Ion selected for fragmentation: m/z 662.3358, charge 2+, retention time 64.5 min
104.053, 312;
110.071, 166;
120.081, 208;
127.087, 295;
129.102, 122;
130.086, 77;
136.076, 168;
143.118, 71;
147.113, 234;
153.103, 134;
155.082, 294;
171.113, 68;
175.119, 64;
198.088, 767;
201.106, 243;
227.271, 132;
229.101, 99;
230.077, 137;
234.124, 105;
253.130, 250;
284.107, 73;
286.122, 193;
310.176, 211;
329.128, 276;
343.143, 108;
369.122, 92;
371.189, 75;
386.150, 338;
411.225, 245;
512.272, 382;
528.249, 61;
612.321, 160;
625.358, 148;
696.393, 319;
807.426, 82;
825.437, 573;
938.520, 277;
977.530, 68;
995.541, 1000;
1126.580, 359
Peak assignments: 147.113: y(1); 310.176: y(2); 411.225: y(3); 512.272: y(4); 625.358: y(5); 696.393: y(6); 825.437: y(7); 938.520: y(8); 995.541: y(9); 1126.580: y(10); 612.321: y(11)^2+; 198.088: b(2); 329.128: b(3); 386.150: b(4); 129.102: y(1)-18; 130.086: y(1)-17; 807.426: y(7)-18; 977.530: y(9)-18; 143.118: internal-GL-28; 171.113: internal-GL; 201.106: internal-PM-28; 229.101: internal-PM; 286.122: internal-PMG; 528.249: internal-PMGLE; 104.053: imm(M); 136.076: imm(Y)
Match: (+43.01)-GPMGLEALTTYK
How sure: 80%
Other candidates: other, probability 20%

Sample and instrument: The protease here was trypsin. The fragmentation method was HCD.